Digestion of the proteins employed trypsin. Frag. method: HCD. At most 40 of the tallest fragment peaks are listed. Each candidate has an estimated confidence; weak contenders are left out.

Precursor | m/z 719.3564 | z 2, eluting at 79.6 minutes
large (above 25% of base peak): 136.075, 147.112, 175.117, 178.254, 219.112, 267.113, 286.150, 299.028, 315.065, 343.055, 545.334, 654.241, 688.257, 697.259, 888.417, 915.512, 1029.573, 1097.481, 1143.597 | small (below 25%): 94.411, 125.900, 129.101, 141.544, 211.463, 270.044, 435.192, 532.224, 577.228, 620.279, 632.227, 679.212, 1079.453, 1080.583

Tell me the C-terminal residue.
Lysine, symbol K.

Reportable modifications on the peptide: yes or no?
None to report.

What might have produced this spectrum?
YMNNEQIGELVK
Confidence: 0.99
Could also be: -

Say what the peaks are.
136.08 -> immonium Y, 147.11 -> y1, 267.11 -> a2, 545.33 -> y5, 915.51 -> y8, 1029.57 -> y9, 1079.45 -> b9, 1143.60 -> y10

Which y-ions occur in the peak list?
y1, y5, y8, y9 and y10.